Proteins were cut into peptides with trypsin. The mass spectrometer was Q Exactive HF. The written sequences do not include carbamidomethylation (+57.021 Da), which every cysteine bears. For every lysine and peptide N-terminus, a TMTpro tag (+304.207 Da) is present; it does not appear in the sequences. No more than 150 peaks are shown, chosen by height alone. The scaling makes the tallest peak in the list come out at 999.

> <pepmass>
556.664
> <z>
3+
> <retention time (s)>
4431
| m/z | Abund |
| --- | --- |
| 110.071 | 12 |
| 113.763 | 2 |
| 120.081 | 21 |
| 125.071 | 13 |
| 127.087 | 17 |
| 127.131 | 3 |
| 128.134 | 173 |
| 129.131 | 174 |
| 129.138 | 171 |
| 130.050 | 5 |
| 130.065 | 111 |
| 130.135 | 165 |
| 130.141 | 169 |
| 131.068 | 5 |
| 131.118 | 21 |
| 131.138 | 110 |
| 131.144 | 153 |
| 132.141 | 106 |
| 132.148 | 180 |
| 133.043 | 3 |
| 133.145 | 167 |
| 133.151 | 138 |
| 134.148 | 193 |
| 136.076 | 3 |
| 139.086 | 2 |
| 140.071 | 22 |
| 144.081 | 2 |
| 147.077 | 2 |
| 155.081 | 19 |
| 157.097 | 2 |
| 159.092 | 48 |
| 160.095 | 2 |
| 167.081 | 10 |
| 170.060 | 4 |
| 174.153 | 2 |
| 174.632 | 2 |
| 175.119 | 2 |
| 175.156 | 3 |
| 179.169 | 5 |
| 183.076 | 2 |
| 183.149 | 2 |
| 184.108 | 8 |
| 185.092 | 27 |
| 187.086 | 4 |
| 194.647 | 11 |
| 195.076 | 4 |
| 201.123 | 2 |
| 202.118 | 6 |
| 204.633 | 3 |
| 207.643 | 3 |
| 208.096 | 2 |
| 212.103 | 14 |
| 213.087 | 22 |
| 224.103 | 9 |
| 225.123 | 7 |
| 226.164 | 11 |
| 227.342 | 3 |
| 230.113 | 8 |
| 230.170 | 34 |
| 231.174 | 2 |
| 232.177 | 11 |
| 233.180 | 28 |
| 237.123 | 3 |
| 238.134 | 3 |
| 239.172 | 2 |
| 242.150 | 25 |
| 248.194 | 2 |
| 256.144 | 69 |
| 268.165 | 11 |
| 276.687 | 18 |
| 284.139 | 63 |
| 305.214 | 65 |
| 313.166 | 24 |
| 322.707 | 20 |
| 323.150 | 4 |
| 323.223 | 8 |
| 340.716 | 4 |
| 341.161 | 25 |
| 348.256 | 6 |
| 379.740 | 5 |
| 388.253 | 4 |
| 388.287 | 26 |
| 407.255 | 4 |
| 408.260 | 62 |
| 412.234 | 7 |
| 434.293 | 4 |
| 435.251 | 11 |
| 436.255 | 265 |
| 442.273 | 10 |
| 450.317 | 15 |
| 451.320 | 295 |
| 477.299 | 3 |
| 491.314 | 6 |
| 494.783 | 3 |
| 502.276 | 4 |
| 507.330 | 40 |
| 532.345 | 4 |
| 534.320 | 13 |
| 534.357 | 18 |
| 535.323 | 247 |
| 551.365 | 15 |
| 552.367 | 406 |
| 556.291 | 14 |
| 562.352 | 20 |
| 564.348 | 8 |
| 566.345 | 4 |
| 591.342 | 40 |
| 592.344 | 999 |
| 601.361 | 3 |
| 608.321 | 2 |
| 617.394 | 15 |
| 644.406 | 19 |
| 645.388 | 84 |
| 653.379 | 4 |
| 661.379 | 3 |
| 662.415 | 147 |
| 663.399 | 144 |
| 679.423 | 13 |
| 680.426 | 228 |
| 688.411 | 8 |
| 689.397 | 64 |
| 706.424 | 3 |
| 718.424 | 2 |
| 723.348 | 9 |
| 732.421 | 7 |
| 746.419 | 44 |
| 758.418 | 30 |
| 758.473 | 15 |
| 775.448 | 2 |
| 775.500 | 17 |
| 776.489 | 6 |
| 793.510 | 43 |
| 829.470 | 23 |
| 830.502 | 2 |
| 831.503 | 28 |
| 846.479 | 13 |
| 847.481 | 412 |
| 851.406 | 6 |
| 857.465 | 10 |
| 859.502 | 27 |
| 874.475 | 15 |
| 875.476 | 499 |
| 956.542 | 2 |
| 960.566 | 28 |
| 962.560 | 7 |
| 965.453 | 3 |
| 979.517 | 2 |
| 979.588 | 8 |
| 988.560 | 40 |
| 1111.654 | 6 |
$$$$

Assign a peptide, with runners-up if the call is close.
MVGPWIQTK, high

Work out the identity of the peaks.
  127.087 internal GP-CO
  127.131 reporter ion
  128.134 reporter ion
  129.131 reporter ion
  129.138 reporter ion
  130.135 reporter ion
  130.141 reporter ion
  131.138 reporter ion
  131.144 reporter ion
  132.141 reporter ion
  132.148 reporter ion
  133.145 reporter ion
  133.151 reporter ion
  134.148 reporter ion
  155.081 internal GP
  157.097 internal VG
  159.092 W immonium
  160.095 W immonium isotope
  202.118 internal QT-CO
  212.103 internal QT-H2O
  226.164 y1(2+)
  230.113 internal QT
  242.150 internal IQ
  256.144 internal PW-CO
  276.687 y2(2+)
  284.139 internal PW
  305.214 cleaved tag
  340.716 y3(2+)
  341.161 internal GPW
  388.253 y4-H2O(2+)
  408.260 a1
  434.293 y1-NH3
  436.255 b1
  451.320 y1
  507.330 a2
  534.357 y2-H2O
  535.323 b2
  552.367 y2
  564.348 a3
  592.344 b3
  662.415 y3-H2O
  663.399 y3-NH3
  680.426 y3
  689.397 b4
  775.500 y4-H2O
  776.489 y4-NH3
  793.510 y4
  847.481 a5
  857.465 b5-H2O
  875.476 b5
  960.566 a6
  962.560 y5-NH3
  979.588 y5
  988.560 b6

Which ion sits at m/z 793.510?
At m/z 793.510 the ion is y4, which denotes the last 4 residues (IQTK), charge 1+.

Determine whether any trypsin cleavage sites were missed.
None present.

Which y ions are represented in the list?
y1, y2, y3, y4 and y5.

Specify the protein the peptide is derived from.
Alpha-actinin-4 (Actn4, Q9QXQ0), residues 660 to 668; the same sequence is also encoded elsewhere (other genes: 3).